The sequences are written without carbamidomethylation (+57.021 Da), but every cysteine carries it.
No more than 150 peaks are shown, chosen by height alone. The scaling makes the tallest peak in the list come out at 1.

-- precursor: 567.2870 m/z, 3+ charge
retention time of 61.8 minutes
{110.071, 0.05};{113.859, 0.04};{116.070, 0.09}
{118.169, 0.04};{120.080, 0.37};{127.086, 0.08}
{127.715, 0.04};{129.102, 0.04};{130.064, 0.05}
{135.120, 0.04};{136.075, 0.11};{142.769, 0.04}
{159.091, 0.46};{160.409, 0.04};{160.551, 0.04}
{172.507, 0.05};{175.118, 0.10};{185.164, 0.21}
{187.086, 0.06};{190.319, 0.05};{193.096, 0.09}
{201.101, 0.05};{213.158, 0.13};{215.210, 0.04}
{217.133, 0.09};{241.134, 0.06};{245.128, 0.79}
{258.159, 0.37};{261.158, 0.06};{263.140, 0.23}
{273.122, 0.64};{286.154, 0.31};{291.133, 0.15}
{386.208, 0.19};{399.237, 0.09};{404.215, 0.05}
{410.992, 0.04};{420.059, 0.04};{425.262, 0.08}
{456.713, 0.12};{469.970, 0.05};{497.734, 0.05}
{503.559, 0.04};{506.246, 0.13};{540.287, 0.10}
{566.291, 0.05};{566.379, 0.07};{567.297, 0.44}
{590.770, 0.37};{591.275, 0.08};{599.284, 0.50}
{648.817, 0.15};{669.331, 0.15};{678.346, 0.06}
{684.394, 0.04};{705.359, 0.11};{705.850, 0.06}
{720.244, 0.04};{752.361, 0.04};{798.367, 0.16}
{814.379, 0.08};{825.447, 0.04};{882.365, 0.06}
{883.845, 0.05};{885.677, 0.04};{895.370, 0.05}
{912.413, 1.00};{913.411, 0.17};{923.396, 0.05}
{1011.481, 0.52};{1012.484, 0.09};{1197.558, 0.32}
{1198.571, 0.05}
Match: [Acetyl]-TFLVWVNEEDHLR
Certainty: 0.99
Modified residues: acetylation on the N-terminus; Chemical formula: C78H114N20O23; Theoretical neutral mass: 1698.8366 Da; Mass error: +1.5 ppm; Intensity explained: 71%; Source protein: Creatine kinase B-type (CKB, P12277); Species: Homo sapiens; Neutral mass: 1698.839 Da; Order not shown by the fragments: T1-F2, H11-L12
Fragment annotation:
imm(H) 110.071
a1 116.070
imm(F) 120.080
imm(W) 159.091
y1 175.118
int. LV-CO 185.164
int. LV 213.158
int. VW-CO 258.159
int. FL 261.158
a2 263.140
b2-H2O 273.122
int. VW 286.154
b2 291.133
b3-H2O 386.208
int. LVW 399.237
b3 404.215
y3 425.262
y7++ 456.713
y8-NH3++ 497.734
y8++ 506.246
y4 540.287
y9-NH3++ 590.770
y9-NH3++ isotope 591.275
y9++ 599.284
y10++ 648.817
y5 669.331
y11++ 705.359
y6 798.367
y7 912.413
y7 isotope 913.411
y8 1011.481
y8 isotope 1012.484
y9 1197.558
y9 isotope 1198.571

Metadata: This one is from Homo sapiens. Proteins were digested with trypsin. The data were collected using HCD fragmentation.